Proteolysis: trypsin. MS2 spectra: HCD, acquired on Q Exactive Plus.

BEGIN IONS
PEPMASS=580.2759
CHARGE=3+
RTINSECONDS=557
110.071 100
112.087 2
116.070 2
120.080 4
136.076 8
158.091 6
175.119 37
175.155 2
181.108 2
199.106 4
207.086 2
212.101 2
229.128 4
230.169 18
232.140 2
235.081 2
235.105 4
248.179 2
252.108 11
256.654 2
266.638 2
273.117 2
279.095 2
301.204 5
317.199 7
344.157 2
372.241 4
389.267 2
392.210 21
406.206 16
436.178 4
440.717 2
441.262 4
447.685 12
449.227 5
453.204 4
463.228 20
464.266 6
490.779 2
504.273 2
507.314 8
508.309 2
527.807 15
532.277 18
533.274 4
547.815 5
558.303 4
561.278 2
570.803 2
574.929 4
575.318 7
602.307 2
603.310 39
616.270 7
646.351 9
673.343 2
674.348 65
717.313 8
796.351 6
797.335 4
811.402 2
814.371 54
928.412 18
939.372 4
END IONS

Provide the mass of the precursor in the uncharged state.
Taking the proton mass 1.00728 off the m/z and then multiplying by 3 gives 1737.806 Da.

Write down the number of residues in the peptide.
Peptide length = 13 residues.

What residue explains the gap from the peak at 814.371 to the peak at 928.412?
The match is asparagine (N): gap 114.041, residue mass 114.043.

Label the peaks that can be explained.
175.12	y1 +R
453.20	y3 +YD
616.27	y4 +Y
717.31	y5 +T
814.37	y6 +P
928.41	y7 +N
301.20	b1 +[+229.1629]-A
372.24	b2 +A
532.28	b3 +C[+57.0215]
603.31	b4 +A
674.35	b5 +A
811.40	b6 +H
406.21	b6(2+)
463.23	b7(2+) +N
158.09	y1-NH3
273.12	y2-NH3
436.18	y3-NH3
796.35	y6-H2O
797.34	y6-NH3
504.27	a3
575.32	a4
646.35	a5
199.11	PT internal
212.10	NP internal
252.11	HN internal
279.10	YD internal
110.07	H immonium
112.09	R-NH3 immonium
136.08	Y immonium
230.17	cleaved tag

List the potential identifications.
[+229.1629]-AAC[+57.0215]AAHNPTYYDR
Confidence: 99%
Alternative assignments: none found